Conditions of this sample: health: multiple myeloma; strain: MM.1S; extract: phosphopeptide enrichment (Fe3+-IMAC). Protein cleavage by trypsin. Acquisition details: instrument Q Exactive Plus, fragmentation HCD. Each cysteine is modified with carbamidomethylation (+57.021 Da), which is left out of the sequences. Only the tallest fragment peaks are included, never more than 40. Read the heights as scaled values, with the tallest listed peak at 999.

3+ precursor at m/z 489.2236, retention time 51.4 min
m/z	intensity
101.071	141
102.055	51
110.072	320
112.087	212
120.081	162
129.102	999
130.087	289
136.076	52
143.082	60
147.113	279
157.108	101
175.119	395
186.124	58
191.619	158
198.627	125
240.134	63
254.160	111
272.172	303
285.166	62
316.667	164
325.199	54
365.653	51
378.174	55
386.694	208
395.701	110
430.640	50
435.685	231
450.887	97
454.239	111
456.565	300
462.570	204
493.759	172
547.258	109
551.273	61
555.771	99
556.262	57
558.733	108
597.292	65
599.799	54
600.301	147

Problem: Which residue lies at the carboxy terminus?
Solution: That is lysine (K).

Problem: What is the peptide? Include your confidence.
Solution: RRS[Phospho]FQDYTGQK
Assignment confidence: 0.98

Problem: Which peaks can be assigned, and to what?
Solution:
Q immonium	101.071
R-NH3 immonium	112.087
F immonium	120.081
y1-H2O	129.102
y1-NH3	130.087
Y immonium	136.076
y1	147.113
b2^2	157.108
b3-H3PO4^2	191.619
b5^2	378.174
b6-H3PO4^2	386.694
b6^2	435.685
prec-H3PO4^3	456.565
b9-H3PO4^2	547.258
b8-H2O^2	558.733